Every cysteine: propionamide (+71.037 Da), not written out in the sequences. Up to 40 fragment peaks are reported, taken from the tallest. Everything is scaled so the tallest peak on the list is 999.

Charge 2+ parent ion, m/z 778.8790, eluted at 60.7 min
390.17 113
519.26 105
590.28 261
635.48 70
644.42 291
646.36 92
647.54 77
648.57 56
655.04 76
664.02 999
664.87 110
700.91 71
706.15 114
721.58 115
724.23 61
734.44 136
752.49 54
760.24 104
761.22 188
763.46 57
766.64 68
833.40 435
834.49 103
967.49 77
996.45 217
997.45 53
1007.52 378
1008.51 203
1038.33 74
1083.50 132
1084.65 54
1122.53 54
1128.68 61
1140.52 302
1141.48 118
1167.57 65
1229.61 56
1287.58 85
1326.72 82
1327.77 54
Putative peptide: VGIFGSYGWAEGASR
Match confidence: 0.99
Explained intensity: 47%
Neutral mass: 1555.743 Da
Ion assignments:
390.17 113 y4
519.26 105 y5
590.28 261 y6
635.48 70 y12-18^2
644.42 291 y12^2
646.36 92 ?
647.54 77 ?
648.57 56 ?
655.04 76 ?
664.02 999 ?
664.87 110 ?
700.91 71 y13^2
706.15 114 ?
721.58 115 ?
724.23 61 b7
734.44 136 ?
752.49 54 ?
760.24 104 ?
761.22 188 ?
763.46 57 b8-18
766.64 68 ?
833.40 435 y8
834.49 103 y8 isotope
967.49 77 b9
996.45 217 y9
997.45 53 y9 isotope
1007.52 378 ?
1008.51 203 ?
1038.33 74 ?
1083.50 132 y10
1084.65 54 y10 isotope
1122.53 54 y11-18
1128.68 61 ?
1140.52 302 y11
1141.48 118 y11 isotope
1167.57 65 b11
1229.61 56 ?
1287.58 85 y12
1326.72 82 ?
1327.77 54 ?

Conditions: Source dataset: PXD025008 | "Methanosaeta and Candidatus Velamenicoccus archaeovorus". Sample details: run type: fraction series; organism: Methanosaeta and Candidatus Velamenicoccus archaeovorus (enrichment culture); material: cells; medium: methanogenic medium with limonene as carbon source; extract: 10 000 S pellet (10kS cells); fraction: gel slice 02. Digestion: trypsin. Fragmentation by CID; spectra measured on LTQ Orbitrap Velos. Fragment m/z values are accurate only to about 0.5.